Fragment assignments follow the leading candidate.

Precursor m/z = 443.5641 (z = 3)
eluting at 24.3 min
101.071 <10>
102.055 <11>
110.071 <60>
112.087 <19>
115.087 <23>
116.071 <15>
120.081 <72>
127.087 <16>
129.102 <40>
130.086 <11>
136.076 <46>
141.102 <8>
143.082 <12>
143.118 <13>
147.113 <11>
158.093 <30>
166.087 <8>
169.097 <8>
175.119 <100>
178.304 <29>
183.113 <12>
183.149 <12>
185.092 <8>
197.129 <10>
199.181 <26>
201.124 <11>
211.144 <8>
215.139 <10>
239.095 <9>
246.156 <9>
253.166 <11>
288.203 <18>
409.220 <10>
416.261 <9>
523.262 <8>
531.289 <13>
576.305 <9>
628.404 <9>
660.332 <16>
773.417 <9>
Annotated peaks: imm(E) (102.055), imm(R-NH3) (112.087), imm(F) (120.081), imm(Y) (136.076), y1-NH3 (158.093), y1 (175.119), a2 (199.181), y2 (246.156), y3 (409.220), y4 (523.262)
Best match: LIREM(ox)FNYAR, probable
PTMs: oxidation on M5
Molecular formula: C59H93N17O16S
Monoisotopic mass: 1327.6707 Da
Error: -0.2 ppm
Matched intensity: 43%
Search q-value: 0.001
Taxon: Scylla paramamosain
Stretches of unproven order: L1-F6

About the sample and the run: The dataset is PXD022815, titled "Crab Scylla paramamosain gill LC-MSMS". Sample organism: Scylla paramamosain. The proteins had been digested by trypsin. The measurements used Orbitrap Fusion Lumos as the mass spectrometer and HCD for fragmentation.